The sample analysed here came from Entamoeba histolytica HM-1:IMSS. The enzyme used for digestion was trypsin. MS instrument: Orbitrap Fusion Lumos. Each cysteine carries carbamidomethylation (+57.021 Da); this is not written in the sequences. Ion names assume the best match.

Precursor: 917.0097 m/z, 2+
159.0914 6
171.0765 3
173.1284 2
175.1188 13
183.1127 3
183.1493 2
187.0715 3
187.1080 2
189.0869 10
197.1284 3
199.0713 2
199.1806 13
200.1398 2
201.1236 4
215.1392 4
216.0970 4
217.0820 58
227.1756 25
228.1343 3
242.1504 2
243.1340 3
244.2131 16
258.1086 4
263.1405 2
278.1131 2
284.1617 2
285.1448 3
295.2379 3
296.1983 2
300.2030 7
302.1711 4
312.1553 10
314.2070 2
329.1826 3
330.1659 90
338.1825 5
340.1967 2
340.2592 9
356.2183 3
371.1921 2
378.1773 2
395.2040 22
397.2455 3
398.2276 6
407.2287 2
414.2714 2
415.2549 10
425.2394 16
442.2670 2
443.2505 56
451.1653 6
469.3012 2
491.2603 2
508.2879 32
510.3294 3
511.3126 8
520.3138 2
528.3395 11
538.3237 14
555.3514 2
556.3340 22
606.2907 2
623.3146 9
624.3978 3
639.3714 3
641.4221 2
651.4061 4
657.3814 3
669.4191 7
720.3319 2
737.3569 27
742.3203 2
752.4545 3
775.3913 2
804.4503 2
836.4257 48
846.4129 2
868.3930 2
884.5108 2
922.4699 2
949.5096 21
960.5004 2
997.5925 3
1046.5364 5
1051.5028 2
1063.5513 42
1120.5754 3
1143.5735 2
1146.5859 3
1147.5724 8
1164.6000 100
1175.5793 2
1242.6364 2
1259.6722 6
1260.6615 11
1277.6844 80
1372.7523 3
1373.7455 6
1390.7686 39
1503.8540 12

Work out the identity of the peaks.
y1: 175.1188
a2: 189.0869
int(LT-18): 197.1284
b2-18: 199.0713
int(IL-28): 199.1806
int(NI-28): 200.1398
int(LT): 215.1392
int(TN): 216.0970
b2: 217.0820
int(IL): 227.1756
int(NI): 228.1343
int(EI): 243.1340
a3: 302.1711
b3-18: 312.1553
int(LTN): 329.1826
b3: 330.1659
y2: 338.1825
int(ILL): 340.2592
int(EIL): 356.2183
y3-17: 378.1773
y3: 395.2040
a4: 415.2549
b4-18: 425.2394
int(LLTN): 442.2670
b4: 443.2505
int(EILL): 469.3012
y4-17: 491.2603
y4: 508.2879
a5: 528.3395
b5-18: 538.3237
b5: 556.3340
y5-17: 606.2907
y5: 623.3146
a6: 641.4221
b6-18: 651.4061
b6: 669.4191
y6-17: 720.3319
y6: 737.3569
b7-18: 752.4545
y7: 836.4257
b8: 884.5108
y8: 949.5096
b9: 997.5925
y9: 1063.5513
y10-18: 1146.5859
y10-17: 1147.5724
y10: 1164.6000
y11-18: 1259.6722
y11-17: 1260.6615
y11: 1277.6844
y12-18: 1372.7523
y12-17: 1373.7455
y12: 1390.7686
y13: 1503.8540

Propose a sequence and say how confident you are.
SEILLLTNIVNDIGYR [99%]